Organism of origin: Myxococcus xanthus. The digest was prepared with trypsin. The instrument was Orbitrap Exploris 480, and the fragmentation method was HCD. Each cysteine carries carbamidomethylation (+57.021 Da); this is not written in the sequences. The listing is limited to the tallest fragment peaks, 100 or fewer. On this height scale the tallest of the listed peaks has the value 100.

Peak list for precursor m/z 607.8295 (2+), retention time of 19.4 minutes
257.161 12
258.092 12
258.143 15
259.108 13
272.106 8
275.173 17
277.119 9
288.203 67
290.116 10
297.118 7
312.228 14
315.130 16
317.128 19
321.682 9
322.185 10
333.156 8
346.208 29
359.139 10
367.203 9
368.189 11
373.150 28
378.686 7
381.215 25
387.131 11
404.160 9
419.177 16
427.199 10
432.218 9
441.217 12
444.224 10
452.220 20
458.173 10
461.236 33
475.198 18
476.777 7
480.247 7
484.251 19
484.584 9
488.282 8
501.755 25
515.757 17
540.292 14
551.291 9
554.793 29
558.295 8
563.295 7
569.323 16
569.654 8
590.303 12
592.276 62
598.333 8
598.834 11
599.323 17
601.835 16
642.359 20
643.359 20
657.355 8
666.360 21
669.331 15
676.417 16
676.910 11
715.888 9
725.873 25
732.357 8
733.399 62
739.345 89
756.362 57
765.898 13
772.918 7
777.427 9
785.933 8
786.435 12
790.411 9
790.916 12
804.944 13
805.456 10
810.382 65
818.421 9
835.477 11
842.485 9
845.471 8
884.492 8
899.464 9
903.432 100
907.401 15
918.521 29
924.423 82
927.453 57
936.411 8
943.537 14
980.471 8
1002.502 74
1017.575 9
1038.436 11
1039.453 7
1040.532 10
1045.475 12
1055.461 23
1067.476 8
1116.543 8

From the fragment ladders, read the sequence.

The precursor has m/z 607.8295 and charge 2+, which gives a neutral mass of 1213.644 Da.

y series, read from the C-terminus, starting from water plus a proton (19.018):
y ion 441.217: +422.199 = a gap that this step does not resolve
y ion 540.292: +99.075 = V
y ion 669.331: +129.039 = E
y ion 756.362: +87.031 = S
y ion 903.432: +147.070 = F
y ion 1002.502: +99.070 = V
From the last y ion to the intact peptide (MH+): 212.15 = a gap that may be L/I + V (this step gives no order)

b ions: N-terminus first, starting mass one proton (1.007):
b ion 312.228: +311.221 = a gap that this step does not resolve
b ion 1040.532: +728.304 = a gap that this step does not resolve
Delta mass, final b ion to full peptide (MH+ minus water): 156.11 = R

The complement of y 441.217 lies 266.09 from b 1040.532: a gap that may be E + H (this step gives no order)

Partial sequence: (212.15 Da)VFSEV(266.09 Da)R.

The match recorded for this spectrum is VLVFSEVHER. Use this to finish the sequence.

212.15 = VL (calculated 212.152)
266.09 = HE (calculated 266.102)
Its calculated mass is 1213.646 Da, and the precursor gives 1213.644.

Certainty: 0.99
Labelled peaks:
903.432 → y7
739.345 → y6-NH3
1002.502 → y8
756.362 → y6
501.755 → y8++
452.220 → y7++
599.323 → precursor-NH3++
669.331 → y5
312.228 → b3
540.292 → y4
441.217 → y3
1040.532 → b9
558.295 → y9++
657.355 → b6-H2O
378.686 → y6++
Likely interfering peptide: SAMNAFMDAQK, charge 2, m/z 607.27; its peaks: y2 275.173, b3 290.116, y3 346.208, b4 404.160, y4 461.236, b5 475.198, y5 592.276, y7 810.382, y8 924.423, y9 1055.461